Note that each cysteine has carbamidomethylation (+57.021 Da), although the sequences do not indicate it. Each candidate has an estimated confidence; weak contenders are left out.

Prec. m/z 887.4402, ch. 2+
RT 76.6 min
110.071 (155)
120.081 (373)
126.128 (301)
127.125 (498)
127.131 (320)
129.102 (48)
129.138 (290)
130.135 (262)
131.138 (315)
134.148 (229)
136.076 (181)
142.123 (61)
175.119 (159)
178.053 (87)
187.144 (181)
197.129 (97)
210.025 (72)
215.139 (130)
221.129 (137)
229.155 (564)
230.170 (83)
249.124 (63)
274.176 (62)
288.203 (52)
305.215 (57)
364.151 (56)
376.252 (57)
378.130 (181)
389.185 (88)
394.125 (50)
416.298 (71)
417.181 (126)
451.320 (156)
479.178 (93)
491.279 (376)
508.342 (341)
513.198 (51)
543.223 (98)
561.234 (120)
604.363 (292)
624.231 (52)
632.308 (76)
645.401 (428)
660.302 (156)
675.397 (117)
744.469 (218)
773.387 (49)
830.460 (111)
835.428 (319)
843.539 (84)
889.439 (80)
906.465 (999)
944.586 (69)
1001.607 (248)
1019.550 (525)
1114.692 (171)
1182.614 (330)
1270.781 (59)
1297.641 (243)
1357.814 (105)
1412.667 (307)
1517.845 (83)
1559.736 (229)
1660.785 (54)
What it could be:
* ITFDDYIACCVKLR (99%)
Modified residues: only the fixed ones; Formula: C78H124N20O23S2; Calculated monoisotopic mass: 1772.8590 Da; Error: +3.9 ppm; Protein: Sorcin (Sri, Q6P069); Protein positions: 154-167; Protein's organism: Mus musculus; Stretches of unproven order: C10-V11
Peak labels:
120.081 → immonium F
136.076 → immonium Y
175.119 → y1+
187.144 → a2+
197.129 → b2-H2O+
215.139 → b2+
288.203 → y2+
364.151 → int. TFD
378.130 → int. FDD
394.125 → int. DDY
416.298 → y3+
479.178 → int. TFDD
675.397 → y5+
835.428 → y6+
889.439 → y7-NH3+
906.465 → y7+
1019.550 → y8+
1182.614 → y9+
1297.641 → y10+
1412.667 → y11+
1559.736 → y12+
1660.785 → y13+

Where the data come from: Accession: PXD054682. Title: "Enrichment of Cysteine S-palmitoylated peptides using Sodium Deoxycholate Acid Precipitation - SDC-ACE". The study's record names Acyrthosiphon pisum and Mus musculus. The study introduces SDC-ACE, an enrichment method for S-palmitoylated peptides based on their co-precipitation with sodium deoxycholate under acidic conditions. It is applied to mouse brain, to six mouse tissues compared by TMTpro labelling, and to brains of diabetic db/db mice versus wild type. The digest was prepared with trypsin. Fragmentation method: HCD.